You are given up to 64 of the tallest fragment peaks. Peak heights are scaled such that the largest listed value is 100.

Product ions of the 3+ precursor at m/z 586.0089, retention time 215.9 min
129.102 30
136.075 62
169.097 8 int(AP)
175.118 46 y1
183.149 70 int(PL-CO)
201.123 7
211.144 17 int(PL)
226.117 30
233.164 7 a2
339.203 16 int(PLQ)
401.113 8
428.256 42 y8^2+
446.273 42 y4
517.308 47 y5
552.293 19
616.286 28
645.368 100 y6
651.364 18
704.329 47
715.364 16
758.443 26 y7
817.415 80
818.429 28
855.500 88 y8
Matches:
1) FLNLTGLAAPLQAGTLR	fairly high, 90%
Mods: none; Formula: C80H134N22O22; Mass error: +0.3 ppm; Share of listed intensity explained: 58%; Bonds covered: 6 of 16; Organism: Pseudomonas putida; Stretches of unproven order: F1-A9, G14-L16

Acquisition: Source organism: Pseudomonas putida KT2440. Sample details: strain: PaW85 (KT2440 isogenic); material: whole cells; genotype: truA deletion; medium: M9 glucose + casamino acids; time: mid-log phase. Digestion: trypsin. The spectra were recorded on LTQ Orbitrap XL.